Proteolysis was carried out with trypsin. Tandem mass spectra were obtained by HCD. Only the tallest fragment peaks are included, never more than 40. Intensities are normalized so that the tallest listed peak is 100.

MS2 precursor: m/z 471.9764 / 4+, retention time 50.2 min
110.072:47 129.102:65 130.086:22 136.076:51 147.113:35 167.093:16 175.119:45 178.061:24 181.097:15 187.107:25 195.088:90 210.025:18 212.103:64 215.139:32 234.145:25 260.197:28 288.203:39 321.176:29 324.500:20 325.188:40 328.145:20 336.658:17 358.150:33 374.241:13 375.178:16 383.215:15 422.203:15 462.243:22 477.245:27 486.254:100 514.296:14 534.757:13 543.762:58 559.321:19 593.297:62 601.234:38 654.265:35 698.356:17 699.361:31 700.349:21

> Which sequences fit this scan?
GHYQN[+0.9840]VVDVREEHSSK
Probability: 90%
Lower-ranked matches: GHYQ[+0.9840]NVVDVREEHSSK 5%

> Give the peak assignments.
H immonium 110.07
y1-H2O 129.10
y1-NH3 130.09
Y immonium 136.08
y1 147.11
a2 167.09
b2 195.09
y2 234.15
y3 321.18
y8^3+ 324.50
b3 358.15
y8-H2O^2+ 477.25
y8^2+ 486.25
y9-H2O^2+ 534.76
y9^2+ 543.76
y10^2+ 593.30
b5 601.23
y12^2+ 700.35